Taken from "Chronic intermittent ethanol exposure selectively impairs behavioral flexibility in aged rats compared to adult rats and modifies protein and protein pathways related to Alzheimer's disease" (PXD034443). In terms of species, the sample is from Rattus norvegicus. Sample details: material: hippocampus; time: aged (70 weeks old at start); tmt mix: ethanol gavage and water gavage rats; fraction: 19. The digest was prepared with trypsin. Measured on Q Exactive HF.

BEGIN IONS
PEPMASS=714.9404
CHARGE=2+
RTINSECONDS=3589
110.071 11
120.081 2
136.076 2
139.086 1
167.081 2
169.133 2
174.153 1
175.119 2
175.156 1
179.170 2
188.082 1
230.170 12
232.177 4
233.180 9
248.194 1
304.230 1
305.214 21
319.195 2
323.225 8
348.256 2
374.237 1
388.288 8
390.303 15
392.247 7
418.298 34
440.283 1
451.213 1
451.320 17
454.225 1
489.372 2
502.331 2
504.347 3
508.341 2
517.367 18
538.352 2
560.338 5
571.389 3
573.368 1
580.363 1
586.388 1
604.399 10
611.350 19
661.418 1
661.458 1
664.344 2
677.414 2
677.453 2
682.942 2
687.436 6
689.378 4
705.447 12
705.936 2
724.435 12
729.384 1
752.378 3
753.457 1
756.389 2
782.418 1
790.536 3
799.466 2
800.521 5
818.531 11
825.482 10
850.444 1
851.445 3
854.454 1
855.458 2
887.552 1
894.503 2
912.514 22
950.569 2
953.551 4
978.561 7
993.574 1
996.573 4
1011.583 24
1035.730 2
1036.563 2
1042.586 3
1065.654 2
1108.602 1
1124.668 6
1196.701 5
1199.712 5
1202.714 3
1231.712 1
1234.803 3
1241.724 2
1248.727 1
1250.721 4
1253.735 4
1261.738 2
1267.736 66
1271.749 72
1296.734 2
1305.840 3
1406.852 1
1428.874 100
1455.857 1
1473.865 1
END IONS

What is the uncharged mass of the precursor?
Mass (neutral) 1427.866 Da, computed as (m/z − 1.00728) × 2.

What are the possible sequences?
(+304.21)-IVSTLC(+57.02)K(+304.21), probability 0.99

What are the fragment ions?
m/z 1428.874: prec
m/z 418.298: b(1)
m/z 1011.583: y(6)
m/z 912.514: y(5)
m/z 305.214: tag ion
m/z 611.350: y(2)
m/z 517.367: b(2)
m/z 451.320: y(1)
m/z 390.303: a(1)
m/z 724.435: y(3)
m/z 705.447: b(4)
m/z 818.531: b(5)
m/z 825.482: y(4)
m/z 604.399: b(3)
m/z 978.561: b(6)
m/z 687.436: b(4)-H2O
m/z 800.521: b(5)-H2O
m/z 790.536: a(5)
m/z 950.569: a(6)
m/z 705.936: prec-H2O 2+
m/z 489.372: a(2)
m/z 677.453: a(4)
m/z 894.503: y(5)-H2O
m/z 586.388: b(3)-H2O
m/z 993.574: y(6)-H2O

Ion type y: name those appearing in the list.
y1, y2, y3, y4, y5 and y6.

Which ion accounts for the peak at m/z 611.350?
m/z 611.350 represents y(2), namely the last 2 residues (CK), charge 1+.